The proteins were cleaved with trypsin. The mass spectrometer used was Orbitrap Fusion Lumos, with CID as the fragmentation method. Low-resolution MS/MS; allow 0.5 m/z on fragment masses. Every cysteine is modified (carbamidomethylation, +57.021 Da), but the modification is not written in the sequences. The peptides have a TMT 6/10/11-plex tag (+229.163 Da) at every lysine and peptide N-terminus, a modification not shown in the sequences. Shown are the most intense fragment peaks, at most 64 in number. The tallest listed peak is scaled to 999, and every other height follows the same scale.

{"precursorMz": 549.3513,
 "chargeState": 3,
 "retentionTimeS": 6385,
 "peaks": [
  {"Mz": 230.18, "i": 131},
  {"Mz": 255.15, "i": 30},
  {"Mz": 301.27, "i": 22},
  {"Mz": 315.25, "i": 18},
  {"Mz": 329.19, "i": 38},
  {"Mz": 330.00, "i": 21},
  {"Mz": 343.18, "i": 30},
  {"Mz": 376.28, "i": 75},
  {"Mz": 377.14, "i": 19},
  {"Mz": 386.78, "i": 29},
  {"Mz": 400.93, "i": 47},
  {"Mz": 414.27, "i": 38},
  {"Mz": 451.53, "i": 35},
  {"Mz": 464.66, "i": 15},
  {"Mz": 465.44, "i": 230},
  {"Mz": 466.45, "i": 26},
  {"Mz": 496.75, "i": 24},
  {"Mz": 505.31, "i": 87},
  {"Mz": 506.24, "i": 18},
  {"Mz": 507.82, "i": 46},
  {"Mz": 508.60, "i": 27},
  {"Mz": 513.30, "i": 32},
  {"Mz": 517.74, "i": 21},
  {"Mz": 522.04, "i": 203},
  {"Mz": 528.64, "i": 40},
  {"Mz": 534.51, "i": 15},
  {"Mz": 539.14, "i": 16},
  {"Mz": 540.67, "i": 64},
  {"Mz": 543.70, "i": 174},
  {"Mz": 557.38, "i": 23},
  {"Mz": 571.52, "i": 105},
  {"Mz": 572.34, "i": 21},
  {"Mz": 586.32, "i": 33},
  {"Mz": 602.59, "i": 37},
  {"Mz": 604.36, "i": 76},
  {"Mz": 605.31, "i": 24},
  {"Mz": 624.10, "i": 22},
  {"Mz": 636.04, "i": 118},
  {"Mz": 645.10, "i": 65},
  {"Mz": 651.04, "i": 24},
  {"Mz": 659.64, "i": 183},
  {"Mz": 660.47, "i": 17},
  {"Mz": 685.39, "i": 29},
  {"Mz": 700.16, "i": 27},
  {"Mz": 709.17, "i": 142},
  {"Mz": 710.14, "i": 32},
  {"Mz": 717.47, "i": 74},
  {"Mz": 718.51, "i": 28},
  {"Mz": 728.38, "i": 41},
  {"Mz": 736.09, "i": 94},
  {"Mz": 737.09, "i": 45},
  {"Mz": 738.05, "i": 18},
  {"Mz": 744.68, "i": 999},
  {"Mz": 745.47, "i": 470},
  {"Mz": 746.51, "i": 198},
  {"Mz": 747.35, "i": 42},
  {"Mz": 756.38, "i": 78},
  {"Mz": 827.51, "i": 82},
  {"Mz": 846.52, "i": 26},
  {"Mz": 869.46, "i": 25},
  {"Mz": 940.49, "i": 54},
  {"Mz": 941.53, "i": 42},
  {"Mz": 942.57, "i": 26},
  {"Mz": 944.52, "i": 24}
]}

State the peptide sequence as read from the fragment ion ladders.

Since the precursor at m/z 549.3513 has charge 3+, its neutral mass is 1645.032 Da.

y series, C-terminal end first, starting from the mass of water plus a proton (19.018):
y1 376.28: +357.26 = K(+229.16)
y2 505.31: +129.03 = E
y3 604.36: +99.05 = V
y4 717.47: +113.11 = L/I
y5 846.52: +129.05 = E
Last y -> MH+ (whole peptide): 799.52 = an unassigned stretch

Reading, N- to C-terminus: <gap 799.52>ELVEK (unresolved stretches are given as masses). Any L could be I.

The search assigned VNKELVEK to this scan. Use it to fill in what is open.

799.52 Da is [TMT6plex]-VNK[TMT6plex], whose residues add up to 799.532.
Peptide mass: 1645.038 Da (calculated).

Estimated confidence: 99%
Annotated peaks: 301.27 a1 | 329.19 b1 | 376.28 y1 | 377.14 y1 iso1 | 465.44 b4++ | 505.31 y2 | 506.24 y2 iso1 | 522.04 b5++ | 543.70 p-H2O+++ | 571.52 b6++ | 602.59 y6++ | 604.36 y3 | 605.31 y3 iso1 | 636.04 b7++ | 659.64 y7++ | 717.47 y4 | 718.51 y4 iso1 | 846.52 y5